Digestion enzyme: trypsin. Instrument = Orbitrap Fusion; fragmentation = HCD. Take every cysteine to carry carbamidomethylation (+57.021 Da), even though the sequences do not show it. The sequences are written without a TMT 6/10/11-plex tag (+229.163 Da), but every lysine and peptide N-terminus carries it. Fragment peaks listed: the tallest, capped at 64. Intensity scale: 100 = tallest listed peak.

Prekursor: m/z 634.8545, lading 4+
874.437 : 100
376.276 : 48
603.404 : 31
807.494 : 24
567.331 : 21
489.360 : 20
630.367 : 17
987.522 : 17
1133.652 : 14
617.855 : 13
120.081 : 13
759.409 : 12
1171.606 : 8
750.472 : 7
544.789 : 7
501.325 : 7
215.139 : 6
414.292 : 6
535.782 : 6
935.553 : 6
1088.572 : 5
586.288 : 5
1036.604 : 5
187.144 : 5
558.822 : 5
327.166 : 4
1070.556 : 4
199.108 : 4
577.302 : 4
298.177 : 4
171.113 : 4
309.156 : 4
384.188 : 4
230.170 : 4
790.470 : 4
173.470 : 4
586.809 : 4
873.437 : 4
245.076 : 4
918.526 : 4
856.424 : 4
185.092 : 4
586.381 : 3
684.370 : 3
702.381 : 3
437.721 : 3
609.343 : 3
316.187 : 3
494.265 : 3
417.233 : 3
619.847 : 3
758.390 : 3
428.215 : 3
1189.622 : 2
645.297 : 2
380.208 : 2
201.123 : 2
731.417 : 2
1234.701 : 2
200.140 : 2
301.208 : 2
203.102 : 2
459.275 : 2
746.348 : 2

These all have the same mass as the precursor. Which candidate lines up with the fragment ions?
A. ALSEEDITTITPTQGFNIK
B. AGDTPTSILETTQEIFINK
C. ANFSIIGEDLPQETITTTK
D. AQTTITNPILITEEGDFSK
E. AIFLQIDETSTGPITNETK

Choice A (ALSEEDITTITPTQGFNIK). Matched b and y ions: 20 for A, 4 for B, 2 for C, 3 for D and 3 for E.

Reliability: very strong
Fragment assignments:
120.08: F immonium
171.11: int(TP-CO)
185.09: int(TT-H2O)
187.14: int(IT-CO)
199.11: int(TP)
201.12: int(LS)
203.10: int(TT)
215.14: int(IT)
230.17: tag ion
245.08: int(ED)
298.18: int(ITT-H2O)
301.21: b1+
309.16: int(PTQ-H2O)
316.19: int(ITT)
327.17: int(PTQ)
376.28: y1+
384.19: int(PTQG)
414.29: b2+
417.23: int(TTIT)
428.22: int(TPTQ)
489.36: y2+
501.33: b3+
558.82: y8-NH3++
567.33: y8++
586.38: y3-NH3+
603.40: y3+
609.34: y9-NH3++
617.86: y9++
630.37: b4+
645.30: int(PTQGFN)
731.42: a5+
750.47: y4+
759.41: b5+
790.47: y5-NH3+
807.49: y5+
856.42: b6-H2O+
874.44: b6+
918.53: y6-NH3+
935.55: y6+
987.52: b7+
1036.60: y7+
1070.56: b8-H2O+
1088.57: b8+
1133.65: y8+
1171.61: b9-H2O+
1189.62: b9+
1234.70: y9+